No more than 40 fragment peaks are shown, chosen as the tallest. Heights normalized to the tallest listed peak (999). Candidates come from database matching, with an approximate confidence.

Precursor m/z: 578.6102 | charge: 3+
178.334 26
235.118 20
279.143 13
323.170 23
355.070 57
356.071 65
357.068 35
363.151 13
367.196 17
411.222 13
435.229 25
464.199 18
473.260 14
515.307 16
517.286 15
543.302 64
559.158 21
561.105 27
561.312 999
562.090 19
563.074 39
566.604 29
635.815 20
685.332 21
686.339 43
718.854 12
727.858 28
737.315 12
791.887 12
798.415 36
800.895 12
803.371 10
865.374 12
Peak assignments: 363.151: y3, 464.199: y4, 737.315: y6, 865.374: y7, 685.332: b6, 798.415: b7
Possible sequences:
* QIWEGAIAQC[+57.0215]LTTQD - 90%
Elemental formula: C74H116N20O26S | Calculated monoisotopic mass: 1732.8090 Da | Error: -0.2 ppm | Share of listed intensity explained: 6% | Observed mass: 1732.809 Da | Residues the ladder does not order: Q1-A6, C10-L11, T13-D15

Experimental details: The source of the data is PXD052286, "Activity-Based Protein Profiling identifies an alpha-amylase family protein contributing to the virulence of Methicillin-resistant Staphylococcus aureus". The sample was taken from Staphylococcus aureus. Live cells labelled with biotinylated probes (2 µM) or DMSO, lysed in RIPA, streptavidin enrichment, on-bead trypsin digestion, C18 cleanup; nanoLC C18 60 min gradient, Orbitrap Exploris 480 DDA Top20; Proteome Discoverer 2.5. Conditions of this sample: strain: USA300 JE2; material: cells; medium: tryptic soy agar with 100 mM MgCl2; time: 24 h growth; extract: streptavidin enrichment of probe-labelled proteins. Protein digestion was performed with trypsin. Fragmentation | CID.